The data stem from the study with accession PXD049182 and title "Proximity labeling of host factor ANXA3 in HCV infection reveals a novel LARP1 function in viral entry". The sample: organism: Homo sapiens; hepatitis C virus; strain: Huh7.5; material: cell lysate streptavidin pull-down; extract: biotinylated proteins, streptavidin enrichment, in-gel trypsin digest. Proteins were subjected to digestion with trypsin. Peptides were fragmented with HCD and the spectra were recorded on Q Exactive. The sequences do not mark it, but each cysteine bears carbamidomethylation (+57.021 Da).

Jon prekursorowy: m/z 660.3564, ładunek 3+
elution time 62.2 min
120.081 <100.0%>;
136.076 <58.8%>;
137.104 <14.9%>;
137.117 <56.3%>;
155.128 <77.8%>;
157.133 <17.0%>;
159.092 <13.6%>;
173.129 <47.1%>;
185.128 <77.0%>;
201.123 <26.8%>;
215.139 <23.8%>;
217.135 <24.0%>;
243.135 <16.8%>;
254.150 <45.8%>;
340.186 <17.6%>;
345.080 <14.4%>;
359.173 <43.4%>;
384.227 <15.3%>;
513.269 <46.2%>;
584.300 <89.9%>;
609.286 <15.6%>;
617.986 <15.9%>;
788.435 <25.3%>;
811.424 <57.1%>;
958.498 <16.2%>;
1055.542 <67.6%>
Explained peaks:
- imm. F, 120.081
- a2, 157.133
- b2, 185.128
- internal TL, 215.139
- internal LE, 243.135
- y6-H2O++, 340.186
- internal PFN, 359.173
- y3, 384.227
- y4, 513.269
- y5, 584.300
- b8, 811.424
- y8, 958.498
- y9, 1055.542
Possible identities:
1. IAPLEEGTLPFNLAEAQR(+10)	fairly confident, 90%
Calculated mass: 1978.0399 Da
Precursor error: +3.8 ppm
Explained intensity: 57%
Bond coverage: 7 of 17
Measured neutral mass: 1978.047 Da